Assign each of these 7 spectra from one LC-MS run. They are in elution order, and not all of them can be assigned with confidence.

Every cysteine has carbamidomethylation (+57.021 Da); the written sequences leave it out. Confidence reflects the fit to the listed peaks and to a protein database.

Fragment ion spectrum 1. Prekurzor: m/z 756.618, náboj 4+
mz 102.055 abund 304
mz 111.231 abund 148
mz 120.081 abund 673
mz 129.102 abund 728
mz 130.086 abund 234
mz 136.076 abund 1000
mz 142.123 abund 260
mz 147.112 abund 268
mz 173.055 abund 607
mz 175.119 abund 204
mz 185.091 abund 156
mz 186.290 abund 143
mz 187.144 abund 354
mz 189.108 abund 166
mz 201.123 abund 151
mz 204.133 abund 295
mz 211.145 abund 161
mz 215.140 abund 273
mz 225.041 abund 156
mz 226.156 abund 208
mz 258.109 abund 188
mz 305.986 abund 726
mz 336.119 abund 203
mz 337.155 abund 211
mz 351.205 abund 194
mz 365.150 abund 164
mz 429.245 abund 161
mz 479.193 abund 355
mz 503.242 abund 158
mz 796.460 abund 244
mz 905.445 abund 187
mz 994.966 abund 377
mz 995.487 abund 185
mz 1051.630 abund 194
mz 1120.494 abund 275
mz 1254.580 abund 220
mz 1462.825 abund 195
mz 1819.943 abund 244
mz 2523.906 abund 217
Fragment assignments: Y immonium (136.076); y1-H2O (129.102); F immonium (120.081); y17 2+ (994.966); a2 (187.144); E immonium (102.055); y2 (204.133); y9 (1120.494); b2 (215.140); y1 (147.112); y1-NH3 (130.086); y3 (351.205); y8 2+ (503.242)
Putative peptide: ITTM(+15.99)DLNDIPKTEDGKIDYTQDFFGK at M+2
Confidence: probable
Not ruled out: n/a
Intensity explained: 46%

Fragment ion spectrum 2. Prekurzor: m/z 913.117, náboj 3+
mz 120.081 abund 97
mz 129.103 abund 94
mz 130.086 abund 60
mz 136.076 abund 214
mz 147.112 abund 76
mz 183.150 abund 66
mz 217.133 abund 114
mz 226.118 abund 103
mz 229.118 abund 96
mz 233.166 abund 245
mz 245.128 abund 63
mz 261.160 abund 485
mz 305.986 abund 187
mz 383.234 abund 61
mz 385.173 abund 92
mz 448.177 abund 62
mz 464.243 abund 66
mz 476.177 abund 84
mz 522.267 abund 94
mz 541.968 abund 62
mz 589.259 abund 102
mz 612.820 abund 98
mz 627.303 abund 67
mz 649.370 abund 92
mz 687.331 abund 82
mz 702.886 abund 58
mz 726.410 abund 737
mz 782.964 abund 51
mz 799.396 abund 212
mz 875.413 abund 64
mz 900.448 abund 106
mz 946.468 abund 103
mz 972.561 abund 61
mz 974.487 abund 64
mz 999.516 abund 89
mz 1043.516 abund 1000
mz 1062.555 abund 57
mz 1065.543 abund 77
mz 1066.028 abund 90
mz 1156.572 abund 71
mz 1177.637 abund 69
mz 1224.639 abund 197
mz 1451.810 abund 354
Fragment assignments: y9 (1043.516); Y immonium (136.076); y7 (799.396); y8 (946.468); b6-H2O (589.259); F immonium (120.081); y9 2+ (522.267); b5-H2O (476.177); y20 2+ (1065.543); y5 (627.303); y4 (464.243)
Putative peptide: EGSGYIVTSIGKDSGEIPFTAYSTTR at M+1
Confidence: uncertain
Not ruled out: n/a

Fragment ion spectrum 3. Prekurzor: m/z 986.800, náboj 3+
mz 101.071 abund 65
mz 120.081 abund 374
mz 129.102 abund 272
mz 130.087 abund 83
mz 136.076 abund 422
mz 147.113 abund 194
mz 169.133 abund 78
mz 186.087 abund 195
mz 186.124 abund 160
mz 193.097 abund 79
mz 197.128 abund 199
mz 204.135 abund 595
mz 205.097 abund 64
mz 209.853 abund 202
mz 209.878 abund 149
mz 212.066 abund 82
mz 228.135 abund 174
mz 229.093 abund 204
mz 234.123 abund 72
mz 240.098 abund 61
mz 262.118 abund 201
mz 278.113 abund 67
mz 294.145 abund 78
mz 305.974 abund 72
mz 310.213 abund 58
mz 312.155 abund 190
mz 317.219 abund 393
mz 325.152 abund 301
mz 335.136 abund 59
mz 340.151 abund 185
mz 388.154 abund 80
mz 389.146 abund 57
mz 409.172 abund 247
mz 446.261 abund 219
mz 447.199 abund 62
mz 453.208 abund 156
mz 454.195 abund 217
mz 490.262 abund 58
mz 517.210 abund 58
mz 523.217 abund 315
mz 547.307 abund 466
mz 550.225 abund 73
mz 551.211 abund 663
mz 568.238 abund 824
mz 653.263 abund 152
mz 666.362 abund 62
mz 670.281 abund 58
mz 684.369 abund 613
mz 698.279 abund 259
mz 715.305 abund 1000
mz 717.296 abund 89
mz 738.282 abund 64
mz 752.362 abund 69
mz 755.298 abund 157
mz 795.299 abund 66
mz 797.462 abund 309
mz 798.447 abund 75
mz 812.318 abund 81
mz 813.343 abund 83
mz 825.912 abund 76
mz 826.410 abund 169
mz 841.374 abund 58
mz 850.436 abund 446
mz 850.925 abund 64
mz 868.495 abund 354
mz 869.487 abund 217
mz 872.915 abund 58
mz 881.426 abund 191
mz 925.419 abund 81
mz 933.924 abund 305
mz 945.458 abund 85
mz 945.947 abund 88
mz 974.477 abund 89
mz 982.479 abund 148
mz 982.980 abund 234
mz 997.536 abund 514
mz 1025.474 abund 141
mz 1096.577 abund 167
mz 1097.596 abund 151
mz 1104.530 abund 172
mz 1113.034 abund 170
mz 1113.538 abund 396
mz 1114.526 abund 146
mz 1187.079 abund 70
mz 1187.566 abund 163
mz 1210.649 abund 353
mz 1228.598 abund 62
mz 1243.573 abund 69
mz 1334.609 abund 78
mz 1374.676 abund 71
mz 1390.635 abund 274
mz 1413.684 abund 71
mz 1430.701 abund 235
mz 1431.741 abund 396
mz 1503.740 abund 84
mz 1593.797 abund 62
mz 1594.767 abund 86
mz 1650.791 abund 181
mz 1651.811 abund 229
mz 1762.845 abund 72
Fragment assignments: b6-NH3 (715.305); b5-NH3 (568.238); y6 (684.369); y2 (204.135); y9 (997.536); y5 (547.307); Y immonium (136.076); y21 2+ isotope (1113.538); y3 (317.219); F immonium (120.081); y8 (868.495); y11 (1210.649); y7 (797.462); y1-H2O (129.102); y18 2+ isotope (982.980); y4 (446.261); b4-NH3 (454.195); internal NN (229.093); internal NF (262.118); internal GQ (186.087); y1 (147.113); y16-NH3 2+ (881.426); b3-NH3 (340.151); y15 (1650.791); internal LN (228.135); y21-NH3 2+ (1104.530); y21 2+ (1113.034); y15 2+ isotope (826.410); y2-H2O (186.124); b4-H2O (453.208); y18 2+ (982.479); y17-NH3 2+ (945.458); y1-NH3 (130.087); y15 2+ (825.912); internal NF-CO (234.123); y13-NH3 (1413.684); y23 2+ (1243.573); internal YN (278.113); a1 (101.071); internal FG (205.097); y6-H2O (666.362); y14 (1593.797); internal GYN (335.136); y9-H2O 2+ (490.262)
Putative peptide: QDLNNFGGFGQQGYGYNVEALHTEIGK at M+2
Confidence: probable
Not ruled out: n/a
Intensity explained: 58%

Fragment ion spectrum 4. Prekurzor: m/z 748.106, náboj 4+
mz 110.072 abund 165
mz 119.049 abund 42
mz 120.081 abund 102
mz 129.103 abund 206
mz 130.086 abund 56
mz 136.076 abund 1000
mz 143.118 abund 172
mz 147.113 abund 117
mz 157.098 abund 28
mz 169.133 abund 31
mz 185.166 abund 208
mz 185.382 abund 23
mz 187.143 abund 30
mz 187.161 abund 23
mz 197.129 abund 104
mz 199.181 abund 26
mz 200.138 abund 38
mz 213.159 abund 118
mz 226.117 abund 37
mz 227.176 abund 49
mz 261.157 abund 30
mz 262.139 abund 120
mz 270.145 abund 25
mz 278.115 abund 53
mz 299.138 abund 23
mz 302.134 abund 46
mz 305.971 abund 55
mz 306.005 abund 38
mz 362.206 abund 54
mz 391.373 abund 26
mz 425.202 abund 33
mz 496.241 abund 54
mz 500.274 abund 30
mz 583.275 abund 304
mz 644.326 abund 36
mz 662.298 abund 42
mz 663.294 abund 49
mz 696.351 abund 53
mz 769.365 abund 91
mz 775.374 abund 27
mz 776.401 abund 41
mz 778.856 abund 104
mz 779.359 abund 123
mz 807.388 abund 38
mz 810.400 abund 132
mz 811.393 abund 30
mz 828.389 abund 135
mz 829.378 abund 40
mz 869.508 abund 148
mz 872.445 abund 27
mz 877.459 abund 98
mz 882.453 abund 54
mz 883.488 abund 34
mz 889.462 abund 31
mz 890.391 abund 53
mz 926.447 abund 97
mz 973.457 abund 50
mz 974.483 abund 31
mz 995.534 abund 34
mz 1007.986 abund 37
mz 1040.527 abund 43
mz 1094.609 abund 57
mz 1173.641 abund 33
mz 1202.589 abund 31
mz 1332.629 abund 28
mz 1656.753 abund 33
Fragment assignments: Y immonium (136.076); y5 (583.275); y1-H2O (129.103); a2 (143.118); H immonium (110.072); b14 2+ (828.389); y7 (810.400); b13 2+ isotope (779.359); y2 (262.139); y1 (147.113); internal VP (197.129); b13 2+ (778.856); F immonium (120.081); b16 2+ (926.447); y1-NH3 (130.086); y4 (496.241); internal YN (278.115); y6 (696.351); y8 (973.457); b7 (807.388); b17 2+ (1007.986); b6 (644.326); y3 (425.202); internal VP-CO (169.133); y11 (1332.629)
Putative peptide: GITDKEYYTNSFHVPVYYNISAYDK at M+2
Confidence: secure
Not ruled out: n/a
Intensity explained: 63%

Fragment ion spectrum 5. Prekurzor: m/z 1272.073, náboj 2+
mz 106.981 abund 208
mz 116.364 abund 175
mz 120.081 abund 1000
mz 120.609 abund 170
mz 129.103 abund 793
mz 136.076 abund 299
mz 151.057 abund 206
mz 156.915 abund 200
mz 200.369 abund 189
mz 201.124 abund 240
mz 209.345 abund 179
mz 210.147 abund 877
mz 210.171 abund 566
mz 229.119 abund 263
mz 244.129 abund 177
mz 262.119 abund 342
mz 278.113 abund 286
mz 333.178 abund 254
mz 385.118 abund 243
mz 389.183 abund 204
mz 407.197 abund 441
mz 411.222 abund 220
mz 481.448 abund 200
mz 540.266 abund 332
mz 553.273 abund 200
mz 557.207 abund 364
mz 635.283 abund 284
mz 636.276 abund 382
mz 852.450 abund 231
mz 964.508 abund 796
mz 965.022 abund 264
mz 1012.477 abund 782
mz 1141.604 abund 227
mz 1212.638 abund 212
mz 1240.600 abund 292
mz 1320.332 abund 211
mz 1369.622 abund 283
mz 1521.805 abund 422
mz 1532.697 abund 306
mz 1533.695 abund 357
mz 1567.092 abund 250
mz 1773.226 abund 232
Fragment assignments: F immonium (120.081); y1-H2O (129.103); y8 (1012.477); b5-NH3 (636.276); y12 isotope (1533.695); y4 (540.266); y12 (1532.697); Y immonium (136.076); y10 (1240.600); b5-H2O (635.283); y11 (1369.622); b2 (229.119); a2 (201.124); y7 (852.450); y3 (411.222)
Putative peptide: EVFNYEEVYEEVCAQIETYK at M+1
Confidence: probable
Not ruled out: n/a
Intensity explained: 43%

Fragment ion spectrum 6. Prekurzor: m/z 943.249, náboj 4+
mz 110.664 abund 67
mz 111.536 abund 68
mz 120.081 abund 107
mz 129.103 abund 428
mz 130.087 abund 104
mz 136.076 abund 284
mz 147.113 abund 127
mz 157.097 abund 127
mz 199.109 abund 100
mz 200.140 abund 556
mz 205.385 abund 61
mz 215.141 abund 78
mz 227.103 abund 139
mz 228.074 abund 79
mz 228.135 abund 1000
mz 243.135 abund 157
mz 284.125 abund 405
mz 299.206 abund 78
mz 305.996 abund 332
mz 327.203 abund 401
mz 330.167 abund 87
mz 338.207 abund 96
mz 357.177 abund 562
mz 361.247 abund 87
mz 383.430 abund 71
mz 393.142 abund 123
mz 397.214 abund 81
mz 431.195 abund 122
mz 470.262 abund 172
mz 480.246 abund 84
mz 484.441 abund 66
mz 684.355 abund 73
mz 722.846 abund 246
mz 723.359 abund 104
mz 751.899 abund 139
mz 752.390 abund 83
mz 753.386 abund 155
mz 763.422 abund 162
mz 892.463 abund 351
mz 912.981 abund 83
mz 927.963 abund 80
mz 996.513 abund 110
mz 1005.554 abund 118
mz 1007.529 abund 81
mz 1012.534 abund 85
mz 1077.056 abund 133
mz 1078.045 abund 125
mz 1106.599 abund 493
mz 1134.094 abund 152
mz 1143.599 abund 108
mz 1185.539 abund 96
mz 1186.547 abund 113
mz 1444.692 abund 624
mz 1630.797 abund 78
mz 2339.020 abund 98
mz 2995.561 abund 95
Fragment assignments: y10 (1106.599); y1-H2O (129.103); internal PEG (284.125); b3 (327.203); y8 (892.463); y7 (763.422); y14 2+ (751.899); b20 2+ (1077.056); y1 (147.113); y9 (1005.554); y1-NH3 (130.087); y3 (361.247); internal SLE (330.167); b19 2+ (1012.534); a3 (299.206)
Putative peptide: TKPIDLADLANGEEKEVSLEIPEGITLEDSSITIK at M+2
Confidence: probable
Not ruled out: n/a
Intensity explained: 31%

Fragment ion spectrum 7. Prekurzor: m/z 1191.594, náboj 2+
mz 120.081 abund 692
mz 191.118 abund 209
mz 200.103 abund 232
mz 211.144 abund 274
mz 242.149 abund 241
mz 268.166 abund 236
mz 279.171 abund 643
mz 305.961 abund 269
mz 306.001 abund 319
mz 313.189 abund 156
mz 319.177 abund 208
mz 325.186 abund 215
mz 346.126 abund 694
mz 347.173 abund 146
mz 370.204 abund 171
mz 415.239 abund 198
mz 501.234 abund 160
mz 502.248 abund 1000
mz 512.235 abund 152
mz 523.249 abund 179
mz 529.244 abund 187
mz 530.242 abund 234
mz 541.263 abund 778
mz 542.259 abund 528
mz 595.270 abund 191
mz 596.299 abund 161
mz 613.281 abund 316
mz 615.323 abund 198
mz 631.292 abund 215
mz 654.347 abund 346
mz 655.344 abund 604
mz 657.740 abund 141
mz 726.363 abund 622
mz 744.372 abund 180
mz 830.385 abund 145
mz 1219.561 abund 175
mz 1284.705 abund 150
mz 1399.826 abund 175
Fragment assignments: a5 (502.248); b3 (346.126); F immonium (120.081); y2 (279.171); b7-H2O (726.363); b6-H2O (613.281); internal AGI (242.149); b5 (530.242); internal GAA (200.103); b6 (631.292); b7 (744.372); internal IGAA (313.189); b5-H2O (512.235); internal GAAF (347.173)
Putative peptide: TEDIATITCATLGSDAGIIGAAFL at M+1
Confidence: uncertain
Not ruled out: n/a

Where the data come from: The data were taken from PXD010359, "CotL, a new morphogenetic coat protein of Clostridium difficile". The sample material stems from Clostridioides difficile 630. Recorded for this sample: strain: 630; material: spores; extract: total spore proteins, urea 8 M. The digest was prepared with trypsin. Peptides were fragmented with HCD and the spectra were recorded on Q Exactive HF.